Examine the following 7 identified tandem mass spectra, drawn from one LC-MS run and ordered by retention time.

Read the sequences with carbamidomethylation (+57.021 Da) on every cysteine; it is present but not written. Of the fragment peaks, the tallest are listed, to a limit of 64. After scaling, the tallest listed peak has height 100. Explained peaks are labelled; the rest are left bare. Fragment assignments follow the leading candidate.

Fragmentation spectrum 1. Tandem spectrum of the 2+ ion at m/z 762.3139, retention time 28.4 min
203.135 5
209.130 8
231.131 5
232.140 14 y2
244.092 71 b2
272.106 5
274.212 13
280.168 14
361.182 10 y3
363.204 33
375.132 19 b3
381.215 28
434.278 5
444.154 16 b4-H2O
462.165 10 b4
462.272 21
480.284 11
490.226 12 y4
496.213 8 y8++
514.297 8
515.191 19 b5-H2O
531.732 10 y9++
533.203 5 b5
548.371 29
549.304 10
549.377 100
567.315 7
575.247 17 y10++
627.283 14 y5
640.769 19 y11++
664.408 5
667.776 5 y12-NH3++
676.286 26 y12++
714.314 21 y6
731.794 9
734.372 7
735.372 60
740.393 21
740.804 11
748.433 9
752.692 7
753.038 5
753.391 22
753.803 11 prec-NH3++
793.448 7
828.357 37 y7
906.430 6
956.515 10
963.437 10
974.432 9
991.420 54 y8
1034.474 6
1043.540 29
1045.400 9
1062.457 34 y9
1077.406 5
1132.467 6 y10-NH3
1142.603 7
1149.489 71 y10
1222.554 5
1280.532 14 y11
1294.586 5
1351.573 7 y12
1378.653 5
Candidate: (carb)-EAMSAYNSHEEGR
How sure: 0.99
Other candidates: nothing close
Precursor mass error: +1.7 ppm
Share of listed intensity explained: 48%
Bond coverage: 11 of 12
Source protein: Glycogen debranching enzyme (AGL, P35573)
Measured neutral mass: 1522.613 Da

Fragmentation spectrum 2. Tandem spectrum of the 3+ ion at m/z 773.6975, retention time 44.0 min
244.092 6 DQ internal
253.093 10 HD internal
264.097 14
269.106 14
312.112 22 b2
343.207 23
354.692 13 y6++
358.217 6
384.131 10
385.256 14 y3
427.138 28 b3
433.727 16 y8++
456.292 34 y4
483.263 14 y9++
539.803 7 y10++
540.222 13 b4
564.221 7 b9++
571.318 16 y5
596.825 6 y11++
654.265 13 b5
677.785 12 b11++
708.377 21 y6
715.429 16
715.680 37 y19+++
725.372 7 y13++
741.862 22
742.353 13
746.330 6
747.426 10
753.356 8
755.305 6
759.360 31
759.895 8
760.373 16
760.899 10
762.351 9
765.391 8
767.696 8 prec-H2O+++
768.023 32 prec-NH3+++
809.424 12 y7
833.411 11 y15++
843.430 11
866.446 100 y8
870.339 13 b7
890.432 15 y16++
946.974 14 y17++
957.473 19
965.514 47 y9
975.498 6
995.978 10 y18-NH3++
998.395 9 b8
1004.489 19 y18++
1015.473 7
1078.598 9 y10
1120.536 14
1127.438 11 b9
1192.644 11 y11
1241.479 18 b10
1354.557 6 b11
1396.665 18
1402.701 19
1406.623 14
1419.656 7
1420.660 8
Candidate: (carb)-MHDLNTDQENLVGTHDAPIR
How sure: 0.99
Other candidates: nothing close
Precursor mass error: -0.1 ppm
Share of listed intensity explained: 64%
Bond coverage: 16 of 19
Source protein: Mitotic checkpoint protein BUB3 (BUB3, O43684)
Measured neutral mass: 2318.071 Da

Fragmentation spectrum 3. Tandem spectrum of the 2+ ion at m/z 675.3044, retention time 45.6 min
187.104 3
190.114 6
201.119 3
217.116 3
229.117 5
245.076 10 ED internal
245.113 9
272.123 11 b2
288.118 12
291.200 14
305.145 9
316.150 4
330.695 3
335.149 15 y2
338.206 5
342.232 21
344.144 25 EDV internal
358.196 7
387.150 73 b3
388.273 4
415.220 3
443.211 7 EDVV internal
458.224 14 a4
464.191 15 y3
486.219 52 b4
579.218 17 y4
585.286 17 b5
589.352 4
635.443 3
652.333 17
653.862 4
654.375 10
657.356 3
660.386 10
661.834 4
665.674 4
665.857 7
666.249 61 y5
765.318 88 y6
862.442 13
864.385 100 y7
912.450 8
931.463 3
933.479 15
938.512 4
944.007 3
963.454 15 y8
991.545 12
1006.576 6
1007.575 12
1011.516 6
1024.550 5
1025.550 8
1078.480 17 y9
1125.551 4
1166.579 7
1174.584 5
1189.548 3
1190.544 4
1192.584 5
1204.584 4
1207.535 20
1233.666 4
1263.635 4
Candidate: (carb)-VEDVVVSDECR
How sure: 0.99
Other candidates: nothing close
Precursor mass error: +1.0 ppm
Share of listed intensity explained: 62%
Bond coverage: 8 of 10
Source protein: Glucosamine 6-phosphate N-acetyltransferase (GNPNAT1, Q96EK6)
Measured neutral mass: 1348.594 Da

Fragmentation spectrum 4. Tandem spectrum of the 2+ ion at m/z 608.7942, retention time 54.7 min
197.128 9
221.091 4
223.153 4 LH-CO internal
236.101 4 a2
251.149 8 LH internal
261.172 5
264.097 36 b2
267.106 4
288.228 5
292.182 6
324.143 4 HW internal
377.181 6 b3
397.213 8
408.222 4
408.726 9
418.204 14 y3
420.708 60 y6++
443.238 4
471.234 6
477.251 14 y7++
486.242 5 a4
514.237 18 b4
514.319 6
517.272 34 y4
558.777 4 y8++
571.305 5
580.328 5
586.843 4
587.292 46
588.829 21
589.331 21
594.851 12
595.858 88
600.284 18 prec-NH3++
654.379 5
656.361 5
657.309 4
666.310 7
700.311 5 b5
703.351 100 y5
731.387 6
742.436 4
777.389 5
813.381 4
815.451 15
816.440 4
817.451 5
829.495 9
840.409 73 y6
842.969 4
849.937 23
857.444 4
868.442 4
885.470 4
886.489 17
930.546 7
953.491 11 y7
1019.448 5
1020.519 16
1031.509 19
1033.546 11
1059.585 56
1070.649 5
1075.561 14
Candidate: (carb)-GYLHWVNER
How sure: 0.99
Other candidates: nothing close
Precursor mass error: -3.8 ppm
Share of listed intensity explained: 44%
Bond coverage: 6 of 8
Source protein: Phosphatidate phosphatase LPIN1 (LPIN1, Q14693)
Measured neutral mass: 1215.574 Da

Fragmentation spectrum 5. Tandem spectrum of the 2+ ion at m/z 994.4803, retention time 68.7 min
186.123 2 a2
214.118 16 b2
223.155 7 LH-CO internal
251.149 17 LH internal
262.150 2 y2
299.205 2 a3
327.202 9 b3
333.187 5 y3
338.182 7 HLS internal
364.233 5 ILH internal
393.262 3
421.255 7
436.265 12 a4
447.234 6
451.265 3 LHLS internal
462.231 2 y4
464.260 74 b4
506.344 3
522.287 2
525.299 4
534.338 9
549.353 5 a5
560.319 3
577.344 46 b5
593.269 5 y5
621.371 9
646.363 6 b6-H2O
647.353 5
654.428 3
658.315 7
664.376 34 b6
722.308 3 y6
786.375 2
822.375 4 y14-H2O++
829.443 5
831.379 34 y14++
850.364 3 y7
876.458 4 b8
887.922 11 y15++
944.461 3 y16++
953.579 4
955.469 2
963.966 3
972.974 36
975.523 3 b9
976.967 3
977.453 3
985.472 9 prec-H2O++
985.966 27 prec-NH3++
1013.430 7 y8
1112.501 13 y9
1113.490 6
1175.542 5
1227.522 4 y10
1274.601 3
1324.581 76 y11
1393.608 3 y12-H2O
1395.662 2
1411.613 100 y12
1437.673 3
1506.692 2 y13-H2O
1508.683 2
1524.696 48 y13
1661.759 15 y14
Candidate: (carb)-GILHLSPDVYQEMEASR
How sure: 0.99
Other candidates: nothing close
Precursor mass error: -0.4 ppm
Share of listed intensity explained: 82%
Bond coverage: 15 of 16
Source protein: Double-stranded RNA-binding protein Staufen homolog 2 (STAU2, Q9NUL3)
Measured neutral mass: 1986.946 Da

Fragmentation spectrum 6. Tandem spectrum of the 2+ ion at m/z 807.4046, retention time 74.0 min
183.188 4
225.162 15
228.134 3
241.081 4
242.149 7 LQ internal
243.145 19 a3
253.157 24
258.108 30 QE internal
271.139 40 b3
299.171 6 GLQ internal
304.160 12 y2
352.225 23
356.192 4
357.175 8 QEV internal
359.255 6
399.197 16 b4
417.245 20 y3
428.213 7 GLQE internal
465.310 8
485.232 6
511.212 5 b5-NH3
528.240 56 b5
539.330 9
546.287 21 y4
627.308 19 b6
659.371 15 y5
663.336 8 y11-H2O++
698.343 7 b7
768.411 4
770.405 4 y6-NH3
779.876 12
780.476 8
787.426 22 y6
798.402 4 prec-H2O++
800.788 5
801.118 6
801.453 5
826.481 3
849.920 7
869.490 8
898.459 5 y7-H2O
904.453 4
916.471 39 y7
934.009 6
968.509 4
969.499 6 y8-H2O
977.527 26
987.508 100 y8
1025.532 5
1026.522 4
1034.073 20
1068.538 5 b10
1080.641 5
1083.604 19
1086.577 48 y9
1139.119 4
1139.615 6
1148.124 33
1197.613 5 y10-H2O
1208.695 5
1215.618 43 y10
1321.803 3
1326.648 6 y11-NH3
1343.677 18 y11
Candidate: (carb)-GGLQEVAEQLELER
How sure: 0.99
Other candidates: nothing close
Precursor mass error: -6.8 ppm
Share of listed intensity explained: 66%
Bond coverage: 10 of 13
Source protein: CCR4-NOT transcription complex subunit 7 (CNOT7, Q9UIV1)
Measured neutral mass: 1612.795 Da

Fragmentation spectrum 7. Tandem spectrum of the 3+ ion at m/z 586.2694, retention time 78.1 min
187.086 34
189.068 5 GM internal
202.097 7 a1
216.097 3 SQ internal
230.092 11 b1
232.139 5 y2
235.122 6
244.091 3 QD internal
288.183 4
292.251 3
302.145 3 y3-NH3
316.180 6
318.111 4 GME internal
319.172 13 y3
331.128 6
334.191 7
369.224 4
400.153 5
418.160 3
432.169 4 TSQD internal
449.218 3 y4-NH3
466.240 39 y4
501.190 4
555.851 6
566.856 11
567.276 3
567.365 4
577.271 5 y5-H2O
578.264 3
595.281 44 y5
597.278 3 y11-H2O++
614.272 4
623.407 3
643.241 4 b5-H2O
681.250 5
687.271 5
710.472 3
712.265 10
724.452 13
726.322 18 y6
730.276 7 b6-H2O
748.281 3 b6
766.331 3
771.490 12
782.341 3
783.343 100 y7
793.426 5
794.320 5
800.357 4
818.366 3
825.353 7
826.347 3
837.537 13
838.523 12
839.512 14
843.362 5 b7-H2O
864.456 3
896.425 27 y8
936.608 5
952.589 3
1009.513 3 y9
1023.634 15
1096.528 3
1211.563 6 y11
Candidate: (carb)-WTSQDSLLGMEFSGR
How sure: 0.99
Other candidates: nothing close
Precursor mass error: -1.3 ppm
Share of listed intensity explained: 55%
Bond coverage: 10 of 14
Source protein: Fatty acid synthase (FASN, P49327)
Measured neutral mass: 1755.786 Da

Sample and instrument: This sample is of Homo sapiens origin. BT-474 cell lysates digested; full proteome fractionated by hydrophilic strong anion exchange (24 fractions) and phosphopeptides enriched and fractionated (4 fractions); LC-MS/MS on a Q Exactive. Conditions of this sample: strain: BT-474; material: cultured breast cancer cells; extract: full proteome, hydrophilic strong anion exchange fractionation; fraction: 17. Proteins were subjected to digestion with trypsin. Tandem mass spectra were obtained by HCD.